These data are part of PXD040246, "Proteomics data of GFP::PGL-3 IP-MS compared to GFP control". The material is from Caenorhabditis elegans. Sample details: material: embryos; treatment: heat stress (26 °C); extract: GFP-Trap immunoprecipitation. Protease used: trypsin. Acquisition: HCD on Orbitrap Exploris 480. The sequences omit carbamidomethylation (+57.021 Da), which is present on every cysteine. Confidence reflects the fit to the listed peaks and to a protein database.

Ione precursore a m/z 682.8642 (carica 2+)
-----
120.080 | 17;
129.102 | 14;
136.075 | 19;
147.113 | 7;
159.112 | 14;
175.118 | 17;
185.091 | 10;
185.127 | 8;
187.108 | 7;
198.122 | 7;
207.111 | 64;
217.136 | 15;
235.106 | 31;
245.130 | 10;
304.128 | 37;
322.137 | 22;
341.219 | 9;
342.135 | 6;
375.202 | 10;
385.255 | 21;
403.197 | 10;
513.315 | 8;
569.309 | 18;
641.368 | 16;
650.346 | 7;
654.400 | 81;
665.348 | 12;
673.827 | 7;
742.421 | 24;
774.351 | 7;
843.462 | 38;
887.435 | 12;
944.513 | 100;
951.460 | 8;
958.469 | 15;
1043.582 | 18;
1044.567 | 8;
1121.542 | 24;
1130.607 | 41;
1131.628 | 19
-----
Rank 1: SFSVTTTQQPIR
Estimated probability: 99%
Next best: none
Modified residues: none
Chemical formula: C59H97N17O20
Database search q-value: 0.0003
Protein's organism: Caenorhabditis elegans
Precursor neutral mass: 1363.714 Da
Residues the ladder does not order: S1-F2, P10-I11
Fragment ions: imm. F 120.08 | internal SV-CO 159.11 | y(1) 175.12 | internal SV 187.11 | a(2) 207.11 | b(2) 235.11 | b(3)-H2O 304.13 | b(3) 322.14 | y(3) 385.26 | b(4)-H2O 403.20 | y(4) 513.32 | y(5) 641.37 | y(6) 742.42 | y(7) 843.46 | y(8) 944.51 | y(9) 1043.58 | y(10) 1130.61